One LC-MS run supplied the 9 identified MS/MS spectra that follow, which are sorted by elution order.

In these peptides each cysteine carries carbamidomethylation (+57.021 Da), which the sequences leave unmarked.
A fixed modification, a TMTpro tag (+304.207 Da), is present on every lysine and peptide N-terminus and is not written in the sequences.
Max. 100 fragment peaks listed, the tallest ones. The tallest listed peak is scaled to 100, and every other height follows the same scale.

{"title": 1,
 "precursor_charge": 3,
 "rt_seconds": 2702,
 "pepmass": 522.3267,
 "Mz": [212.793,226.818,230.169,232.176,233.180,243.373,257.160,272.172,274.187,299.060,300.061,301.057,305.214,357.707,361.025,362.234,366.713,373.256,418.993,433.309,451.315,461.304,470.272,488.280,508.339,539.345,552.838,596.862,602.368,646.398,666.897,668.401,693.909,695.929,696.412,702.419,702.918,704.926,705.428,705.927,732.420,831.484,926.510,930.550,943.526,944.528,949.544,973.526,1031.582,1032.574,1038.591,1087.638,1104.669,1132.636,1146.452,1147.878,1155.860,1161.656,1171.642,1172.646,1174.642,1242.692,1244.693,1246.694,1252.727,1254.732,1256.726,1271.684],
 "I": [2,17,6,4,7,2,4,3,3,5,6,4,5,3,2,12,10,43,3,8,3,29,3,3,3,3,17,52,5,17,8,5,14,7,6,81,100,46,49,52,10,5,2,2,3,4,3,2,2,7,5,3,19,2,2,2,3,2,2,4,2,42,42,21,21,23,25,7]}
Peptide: GVPSKDVVR, probability 99%
Modifications: only the fixed ones
Bond coverage: 6 of 8
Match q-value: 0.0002
Marked peaks:
| m/z | ion |
|---|---|
| 257.160 | y2-NH3 |
| 274.187 | y2 |
| 305.214 | whole tag |
| 362.234 | b1 |
| 373.256 | y3 |
| 433.309 | a2 |
| 461.304 | b2 |
| 470.272 | y4-H2O |
| 488.280 | y4 |
| 539.345 | b5++ |
| 552.838 | y7++ |
| 596.862 | b6++ |
| 602.368 | y8++ |
| 646.398 | b7++ |
| 695.929 | b8++ |
| 732.420 | int. PSKD |
| 831.484 | int. PSKDV |
| 930.550 | int. PSKDVV |
| 1087.638 | y7-NH3 |
| 1104.669 | y7 |

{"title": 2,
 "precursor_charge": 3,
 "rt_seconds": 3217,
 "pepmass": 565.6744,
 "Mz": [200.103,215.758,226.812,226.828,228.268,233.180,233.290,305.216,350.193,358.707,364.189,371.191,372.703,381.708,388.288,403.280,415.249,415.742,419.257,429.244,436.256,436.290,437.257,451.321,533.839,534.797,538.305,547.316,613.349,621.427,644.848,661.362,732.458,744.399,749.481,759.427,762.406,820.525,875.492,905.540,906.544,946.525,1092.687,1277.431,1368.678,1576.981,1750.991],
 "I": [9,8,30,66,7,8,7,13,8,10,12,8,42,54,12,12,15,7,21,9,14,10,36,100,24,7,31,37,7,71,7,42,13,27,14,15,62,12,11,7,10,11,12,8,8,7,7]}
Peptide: NQNTIAQGLK, probability 99%
Modifications: only the fixed ones
Bond coverage: 8 of 9
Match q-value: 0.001
Marked peaks:
| m/z | ion |
|---|---|
| 200.103 | int. AQ |
| 305.216 | whole tag |
| 419.257 | b1 |
| 451.321 | y1 |
| 547.316 | b2 |
| 621.427 | y3 |
| 661.362 | b3 |
| 732.458 | y4-NH3 |
| 744.399 | b4-H2O |
| 749.481 | y4 |
| 762.406 | b4 |
| 820.525 | y5 |
| 875.492 | b5 |
| 946.525 | b6 |

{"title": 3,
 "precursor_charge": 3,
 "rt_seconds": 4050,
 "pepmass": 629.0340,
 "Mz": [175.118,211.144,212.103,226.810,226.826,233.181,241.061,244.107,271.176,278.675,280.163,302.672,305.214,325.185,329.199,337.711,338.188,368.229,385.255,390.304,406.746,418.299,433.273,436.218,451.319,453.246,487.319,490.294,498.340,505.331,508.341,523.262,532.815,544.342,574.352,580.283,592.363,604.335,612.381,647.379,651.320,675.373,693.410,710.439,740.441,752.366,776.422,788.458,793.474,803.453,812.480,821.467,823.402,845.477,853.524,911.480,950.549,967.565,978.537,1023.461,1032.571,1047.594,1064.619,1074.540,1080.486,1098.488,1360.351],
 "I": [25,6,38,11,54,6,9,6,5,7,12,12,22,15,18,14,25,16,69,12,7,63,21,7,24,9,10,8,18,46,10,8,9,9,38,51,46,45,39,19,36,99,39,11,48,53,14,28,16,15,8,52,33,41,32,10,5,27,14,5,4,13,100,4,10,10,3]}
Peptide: LSSTQPNLQNIPIR, probability 99%
Modifications: only the fixed ones
Bond coverage: 12 of 13
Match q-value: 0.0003
Marked peaks:
| m/z | ion |
|---|---|
| 175.118 | y1 |
| 211.144 | int. IP |
| 212.103 | int. PN |
| 271.176 | y2-NH3 |
| 305.214 | whole tag |
| 325.185 | int. PNL |
| 368.229 | y3-NH3 |
| 385.255 | y3 |
| 390.304 | a1 |
| 418.299 | b1 |
| 453.246 | int. QPNL |
| 487.319 | b2-H2O |
| 498.340 | y4 |
| 505.331 | b2 |
| 532.815 | y9++ |
| 574.352 | b3-H2O |
| 592.363 | b3 |
| 612.381 | y5 |
| 693.410 | b4 |
| 740.441 | y6 |
| 793.474 | a5 |
| 803.453 | b5-H2O |
| 821.467 | b5 |
| 853.524 | y7 |
| 950.549 | y8-NH3 |
| 967.565 | y8 |
| 1032.571 | b7 |
| 1047.594 | y9-NH3 |
| 1064.619 | y9 |

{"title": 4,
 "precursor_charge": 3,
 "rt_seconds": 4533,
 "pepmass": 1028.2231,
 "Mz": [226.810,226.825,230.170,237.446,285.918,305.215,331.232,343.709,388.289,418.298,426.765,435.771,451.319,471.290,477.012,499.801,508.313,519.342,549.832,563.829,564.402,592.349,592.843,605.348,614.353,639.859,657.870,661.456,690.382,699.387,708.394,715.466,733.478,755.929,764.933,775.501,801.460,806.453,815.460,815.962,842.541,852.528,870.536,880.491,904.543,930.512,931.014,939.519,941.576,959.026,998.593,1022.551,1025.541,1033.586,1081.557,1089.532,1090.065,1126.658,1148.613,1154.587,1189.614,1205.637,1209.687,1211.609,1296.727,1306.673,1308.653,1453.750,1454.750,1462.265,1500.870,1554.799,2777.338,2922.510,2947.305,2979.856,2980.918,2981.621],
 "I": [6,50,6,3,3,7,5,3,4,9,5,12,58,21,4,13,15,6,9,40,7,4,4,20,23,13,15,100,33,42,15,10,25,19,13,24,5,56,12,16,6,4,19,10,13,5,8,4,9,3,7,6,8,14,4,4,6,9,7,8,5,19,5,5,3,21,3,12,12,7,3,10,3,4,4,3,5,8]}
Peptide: LTLTHAGQTSTLTFTGDEENPLK, probability 99%
Modifications: only the fixed ones
Bond coverage: 21 of 22
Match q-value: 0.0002
Marked peaks:
| m/z | ion |
|---|---|
| 305.215 | whole tag |
| 331.232 | y3++ |
| 418.298 | b1 |
| 426.765 | b5-H2O++ |
| 435.771 | b5++ |
| 451.319 | y1 |
| 471.290 | b6++ |
| 499.801 | b7++ |
| 519.342 | b2 |
| 563.829 | b8++ |
| 564.402 | y2 |
| 605.348 | b9-H2O++ |
| 614.353 | b9++ |
| 657.870 | b10++ |
| 661.456 | y3 |
| 699.387 | b11-H2O++ |
| 708.394 | b11++ |
| 715.466 | b4-H2O |
| 733.478 | b4 |
| 755.929 | b12-H2O++ |
| 764.933 | b12++ |
| 775.501 | y4 |
| 806.453 | b13-H2O++ |
| 815.460 | b13++ |
| 815.962 | b13++ isotope |
| 842.541 | a5 |
| 852.528 | b5-H2O |
| 870.536 | b5 |
| 904.543 | y5 |
| 930.512 | b15-H2O++ |
| 931.014 | b15-H2O++ isotope |
| 939.519 | b15++ |
| 941.576 | b6 |
| 959.026 | b16-H2O++ |
| 998.593 | b7 |
| 1022.551 | p-NH3+++ |
| 1025.541 | b17++ |
| 1033.586 | y6 |
| 1081.557 | b18-NH3++ |
| 1090.065 | b18++ |
| 1126.658 | b8 |
| 1148.613 | y7 |
| 1154.587 | b19++ |
| 1205.637 | y8 |
| 1209.687 | b9-H2O |
| 1211.609 | b20++ |
| 1296.727 | b10-H2O |
| 1306.673 | y9 |
| 1453.750 | y10 |
| 1454.750 | y10 isotope |
| 1554.799 | y11 |

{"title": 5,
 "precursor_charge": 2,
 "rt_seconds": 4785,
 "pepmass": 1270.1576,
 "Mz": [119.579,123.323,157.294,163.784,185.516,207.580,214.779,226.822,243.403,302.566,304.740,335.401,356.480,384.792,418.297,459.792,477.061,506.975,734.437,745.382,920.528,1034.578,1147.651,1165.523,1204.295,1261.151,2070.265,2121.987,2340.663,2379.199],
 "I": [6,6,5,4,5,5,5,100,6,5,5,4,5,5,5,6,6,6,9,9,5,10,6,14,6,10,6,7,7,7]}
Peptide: LQSTVSNIQVSVENMSAANSR, probability 90%
Modifications: only the fixed ones
Bond coverage: 6 of 20
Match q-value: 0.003
Marked peaks:
| m/z | ion |
|---|---|
| 418.297 | b1 |
| 734.437 | b4 |
| 920.528 | b6 |
| 1034.578 | b7 |
| 1147.651 | b8 |
| 1165.523 | y11 |
| 1261.151 | p-H2O++ |
| 2121.987 | y20 |

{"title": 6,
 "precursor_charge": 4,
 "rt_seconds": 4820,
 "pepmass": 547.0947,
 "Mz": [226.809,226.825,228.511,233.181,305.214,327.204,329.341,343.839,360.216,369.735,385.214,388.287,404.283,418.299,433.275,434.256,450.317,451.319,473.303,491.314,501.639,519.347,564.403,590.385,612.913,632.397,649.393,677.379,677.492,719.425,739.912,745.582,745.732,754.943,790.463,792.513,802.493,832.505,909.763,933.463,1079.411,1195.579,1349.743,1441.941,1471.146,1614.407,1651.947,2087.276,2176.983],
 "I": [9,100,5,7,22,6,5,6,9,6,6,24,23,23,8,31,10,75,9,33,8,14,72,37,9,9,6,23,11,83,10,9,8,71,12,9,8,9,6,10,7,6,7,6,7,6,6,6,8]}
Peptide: VSVELEKDLLK, probability 99%
Modifications: only the fixed ones
Bond coverage: 10 of 10
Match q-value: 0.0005
Marked peaks:
| m/z | ion |
|---|---|
| 305.214 | whole tag |
| 404.283 | b1 |
| 451.319 | y1 |
| 473.303 | b2-H2O |
| 491.314 | b2 |
| 564.403 | y2 |
| 590.385 | b3 |
| 612.913 | y5++ |
| 677.379 | int. EKD |
| 677.492 | y3 |
| 719.425 | b4 |
| 754.943 | b8++ |
| 790.463 | int. LEKD |
| 792.513 | y4 |
| 832.505 | b5 |

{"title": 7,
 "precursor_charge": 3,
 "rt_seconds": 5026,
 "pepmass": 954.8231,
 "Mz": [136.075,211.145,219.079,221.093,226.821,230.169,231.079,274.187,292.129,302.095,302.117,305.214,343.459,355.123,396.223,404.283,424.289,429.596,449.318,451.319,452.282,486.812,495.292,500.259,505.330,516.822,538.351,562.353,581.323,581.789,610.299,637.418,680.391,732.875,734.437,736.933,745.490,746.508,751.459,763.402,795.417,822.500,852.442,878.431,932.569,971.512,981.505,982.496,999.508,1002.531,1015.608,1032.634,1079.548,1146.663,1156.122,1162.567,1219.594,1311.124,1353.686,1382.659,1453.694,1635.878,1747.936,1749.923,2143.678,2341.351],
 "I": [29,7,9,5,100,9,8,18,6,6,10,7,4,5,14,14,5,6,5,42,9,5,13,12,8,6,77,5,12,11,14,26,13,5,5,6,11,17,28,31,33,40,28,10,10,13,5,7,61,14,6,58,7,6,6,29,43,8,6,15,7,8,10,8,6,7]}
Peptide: FEVDGFYGYAM[Oxidation]TEPIANVSK, probability 99%
Modifications: oxidation on M11
Bond coverage: 16 of 19
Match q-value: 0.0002
Marked peaks:
| m/z | ion |
|---|---|
| 136.075 | Y immonium |
| 211.145 | int. PI |
| 219.079 | int. AM[Oxidation] |
| 221.093 | int. YG |
| 292.129 | int. GYA |
| 305.214 | whole tag |
| 396.223 | int. PIAN |
| 424.289 | a1 |
| 451.319 | y1 |
| 452.282 | b1 |
| 495.292 | int. PIANV |
| 516.822 | y7++ |
| 538.351 | y2 |
| 581.323 | b2 |
| 637.418 | y3 |
| 680.391 | b3 |
| 734.437 | y4-NH3 |
| 751.459 | y4 |
| 795.417 | b4 |
| 822.500 | y5 |
| 852.442 | b5 |
| 971.512 | a6 |
| 981.505 | b6-H2O |
| 999.508 | b6 |
| 1015.608 | y7-NH3 |
| 1032.634 | y7 |
| 1162.567 | b7 |
| 1219.594 | b8 |
| 1382.659 | b9 |
| 1453.694 | b10 |

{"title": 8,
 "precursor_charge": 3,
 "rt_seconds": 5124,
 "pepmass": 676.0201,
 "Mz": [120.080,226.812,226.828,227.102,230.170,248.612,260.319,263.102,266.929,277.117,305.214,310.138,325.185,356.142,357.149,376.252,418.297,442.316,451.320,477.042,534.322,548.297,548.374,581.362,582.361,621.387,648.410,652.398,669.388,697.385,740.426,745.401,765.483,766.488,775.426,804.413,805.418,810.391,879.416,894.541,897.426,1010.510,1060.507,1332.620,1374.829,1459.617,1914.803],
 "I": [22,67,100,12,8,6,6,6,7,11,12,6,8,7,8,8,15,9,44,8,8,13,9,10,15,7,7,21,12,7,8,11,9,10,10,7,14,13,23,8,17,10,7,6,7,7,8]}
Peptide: AGDFDSLFEASMK, probability 99%
Modifications: only the fixed ones
Bond coverage: 9 of 12
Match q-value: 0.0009
Marked peaks:
| m/z | ion |
|---|---|
| 120.080 | F immonium |
| 305.214 | whole tag |
| 376.252 | b1 |
| 451.320 | y1 |
| 548.297 | b3 |
| 582.361 | y2 |
| 669.388 | y3 |
| 740.426 | y4 |
| 810.391 | b5 |
| 879.416 | b6-H2O |
| 897.426 | b6 |
| 1010.510 | b7 |

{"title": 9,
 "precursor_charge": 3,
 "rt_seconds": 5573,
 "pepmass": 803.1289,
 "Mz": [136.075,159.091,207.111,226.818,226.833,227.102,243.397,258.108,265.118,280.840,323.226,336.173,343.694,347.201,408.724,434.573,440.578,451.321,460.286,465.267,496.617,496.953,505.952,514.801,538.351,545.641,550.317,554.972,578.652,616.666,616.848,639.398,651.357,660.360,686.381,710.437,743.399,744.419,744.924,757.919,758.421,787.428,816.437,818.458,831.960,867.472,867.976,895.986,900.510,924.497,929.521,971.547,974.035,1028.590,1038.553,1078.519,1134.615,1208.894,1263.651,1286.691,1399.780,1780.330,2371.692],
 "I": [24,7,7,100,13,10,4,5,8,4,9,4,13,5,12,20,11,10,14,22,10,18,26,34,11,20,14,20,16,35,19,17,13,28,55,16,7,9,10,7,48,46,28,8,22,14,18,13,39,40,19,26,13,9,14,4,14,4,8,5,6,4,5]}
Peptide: VGPEEIVAGELLWATSK, probability 90%
Modifications: only the fixed ones
Bond coverage: 8 of 16
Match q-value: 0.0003
Marked peaks:
| m/z | ion |
|---|---|
| 159.091 | W immonium |
| 451.321 | y1 |
| 538.351 | y2 |
| 639.398 | y3 |
| 710.437 | y4 |
| 816.437 | b5 |
| 929.521 | b6 |
| 974.035 | y15++ |
| 1028.590 | b7 |

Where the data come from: Taxon: Bdellovibrio bacteriovorus HD100. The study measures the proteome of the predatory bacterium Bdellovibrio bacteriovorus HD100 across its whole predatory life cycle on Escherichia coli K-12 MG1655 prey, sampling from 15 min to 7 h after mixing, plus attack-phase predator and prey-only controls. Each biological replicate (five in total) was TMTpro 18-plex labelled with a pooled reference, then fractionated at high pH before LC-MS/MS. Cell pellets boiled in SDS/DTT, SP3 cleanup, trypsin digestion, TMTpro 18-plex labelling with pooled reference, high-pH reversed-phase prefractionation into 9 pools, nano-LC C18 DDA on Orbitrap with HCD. Recorded for this sample: strain: HD100 and K-12 MG1655; material: cell pellet; genotype: wild type; medium: Ca/HEPES buffer. Cleavage enzyme: trypsin. Acquisition instrument: Orbitrap Fusion Lumos.